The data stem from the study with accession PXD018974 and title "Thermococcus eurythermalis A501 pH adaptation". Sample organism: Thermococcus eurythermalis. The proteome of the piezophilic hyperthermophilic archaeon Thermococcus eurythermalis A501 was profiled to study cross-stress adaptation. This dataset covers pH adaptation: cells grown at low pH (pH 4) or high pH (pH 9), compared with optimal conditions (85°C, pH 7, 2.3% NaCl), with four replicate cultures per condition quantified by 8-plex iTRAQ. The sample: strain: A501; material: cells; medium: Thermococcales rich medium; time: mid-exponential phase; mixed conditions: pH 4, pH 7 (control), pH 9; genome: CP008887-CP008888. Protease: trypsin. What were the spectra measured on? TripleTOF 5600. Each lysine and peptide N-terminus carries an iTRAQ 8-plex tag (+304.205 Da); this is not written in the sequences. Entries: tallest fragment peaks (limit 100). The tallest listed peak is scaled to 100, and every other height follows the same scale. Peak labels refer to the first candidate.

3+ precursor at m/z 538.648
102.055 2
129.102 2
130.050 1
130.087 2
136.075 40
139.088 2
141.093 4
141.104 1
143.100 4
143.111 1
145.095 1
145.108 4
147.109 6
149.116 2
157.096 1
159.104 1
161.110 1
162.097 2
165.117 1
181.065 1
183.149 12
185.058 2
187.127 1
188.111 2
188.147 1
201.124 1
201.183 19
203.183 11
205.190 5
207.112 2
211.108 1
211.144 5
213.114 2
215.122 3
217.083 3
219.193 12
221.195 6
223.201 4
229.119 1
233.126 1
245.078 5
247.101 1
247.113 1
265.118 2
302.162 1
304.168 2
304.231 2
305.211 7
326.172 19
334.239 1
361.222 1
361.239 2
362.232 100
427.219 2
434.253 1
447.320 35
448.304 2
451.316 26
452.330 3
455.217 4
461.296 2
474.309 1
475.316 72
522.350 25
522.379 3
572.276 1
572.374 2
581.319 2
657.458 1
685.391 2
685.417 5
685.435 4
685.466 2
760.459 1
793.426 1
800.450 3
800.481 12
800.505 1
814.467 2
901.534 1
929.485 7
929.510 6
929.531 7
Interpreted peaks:
102.055: imm E
136.075: imm Y
183.149: int IP-CO
201.124: int LD-CO
211.144: int IP
217.083: int DE-CO
229.119: int LD
245.078: int DE
305.211: tag ion
326.172: int PLD
334.239: a1
362.232: b1
447.320: a2
451.316: y1
455.217: int PLDE
475.316: b2
522.350: y2
572.374: b3
657.458: a4
685.417: y3
685.466: b4
800.481: b5
814.467: y4
901.534: a6
929.485: y5
929.531: b6
Top hit: GIPLDEYAK (0.99)
PTMs: only the fixed ones; Intensity explained: 71%; Backbone bonds with an ion: 8 of 8; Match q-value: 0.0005; Source protein: Ribulose bisphosphate carboxylase (rbcL, A0A097QQY5); Organism: Thermococcus eurythermalis; Precursor neutral mass: 1612.922 Da